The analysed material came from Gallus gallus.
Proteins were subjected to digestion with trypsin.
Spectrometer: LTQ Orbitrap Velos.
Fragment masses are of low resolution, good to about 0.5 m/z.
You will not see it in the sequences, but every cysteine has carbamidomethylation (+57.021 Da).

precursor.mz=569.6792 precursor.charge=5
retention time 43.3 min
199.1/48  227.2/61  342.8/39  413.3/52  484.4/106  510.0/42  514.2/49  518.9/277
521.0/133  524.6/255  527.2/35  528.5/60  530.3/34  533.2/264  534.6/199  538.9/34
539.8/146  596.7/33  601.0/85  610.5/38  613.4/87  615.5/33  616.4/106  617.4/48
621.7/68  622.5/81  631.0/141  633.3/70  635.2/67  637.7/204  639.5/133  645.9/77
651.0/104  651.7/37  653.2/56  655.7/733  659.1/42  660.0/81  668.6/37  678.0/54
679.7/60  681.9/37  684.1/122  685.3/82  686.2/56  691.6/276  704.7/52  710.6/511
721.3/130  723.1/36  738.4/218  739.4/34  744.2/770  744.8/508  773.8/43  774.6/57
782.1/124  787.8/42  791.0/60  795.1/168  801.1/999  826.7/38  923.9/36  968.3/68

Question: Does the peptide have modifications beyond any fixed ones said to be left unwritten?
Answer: Yes, the following: oxidation on M4.

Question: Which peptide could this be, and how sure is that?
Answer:
1. LLAM[+15.9949]GITGPEGHALSHSEDVEAEATHR (confidence 0.99)

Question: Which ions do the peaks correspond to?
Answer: 227.2 = b2; 413.3 = y3; 484.4 = y4; 613.4 = y5; 615.5 = b6; 616.4 = y17^3; 622.5 = y11^2; 710.6 = y20^3; 721.3 = b21^3; 744.2 = y21^3; 744.8 = b22^3; 791.0 = y14^2; 801.1 = y23^3; 826.7 = y15^2

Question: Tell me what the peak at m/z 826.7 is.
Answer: The peak at m/z 826.7 is y15^2: the last 15 residues (ALSHSEDVEAEATHR), charge 2+.

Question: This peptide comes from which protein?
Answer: Dihydropyrimidinase (DPYS, A0A8V0YK52), residues 251 to 277.